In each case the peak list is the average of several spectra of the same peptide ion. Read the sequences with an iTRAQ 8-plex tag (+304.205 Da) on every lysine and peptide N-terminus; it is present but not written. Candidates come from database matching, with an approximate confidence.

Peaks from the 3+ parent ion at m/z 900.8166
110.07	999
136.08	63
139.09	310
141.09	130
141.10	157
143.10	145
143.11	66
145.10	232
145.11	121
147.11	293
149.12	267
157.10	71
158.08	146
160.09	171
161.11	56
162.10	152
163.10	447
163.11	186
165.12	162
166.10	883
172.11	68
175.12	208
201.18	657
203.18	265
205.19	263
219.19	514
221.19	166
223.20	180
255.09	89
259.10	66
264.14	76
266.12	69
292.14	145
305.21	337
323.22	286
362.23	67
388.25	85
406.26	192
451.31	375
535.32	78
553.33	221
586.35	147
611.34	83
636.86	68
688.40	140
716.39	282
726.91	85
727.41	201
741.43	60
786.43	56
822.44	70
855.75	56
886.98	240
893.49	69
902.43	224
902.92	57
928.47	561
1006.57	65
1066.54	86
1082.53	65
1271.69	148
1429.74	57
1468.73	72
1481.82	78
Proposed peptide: TFYPDPGHPIHQLADQQK
Probability correct: 99%
Mods: only the fixed ones
Chemical formula: C109[13C]14H186N32[15N]2O34
Intensity explained: 34%
Bond coverage: 11 of 17
From protein: HTH-type transcriptional regulator YjdC (yjdC, P0ACU7)
Residues: 105-122
Protein's organism: Escherichia coli
Residues the ladder does not order: P4-D5, P6-G7, P9-I10, H11-Q12, D15-Q17
Labelled peaks: 110.07 (immonium H); 136.08 (immonium Y); 292.14 (int(PGH)); 305.21 (tag ion); 406.26 (b1); 451.31 (y1); 535.32 (b2-H2O); 553.33 (b2); 688.40 (a3); 716.39 (b3); 741.43 (y10(2+)); 822.44 (y4); 886.98 (y13(2+)); 893.49 (y5); 928.47 (b5); 1006.57 (y6); 1082.53 (b7); 1271.69 (y8); 1429.74 (b10); 1481.82 (y10)

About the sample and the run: organism=Escherichia coli. The fragments were produced by HCD.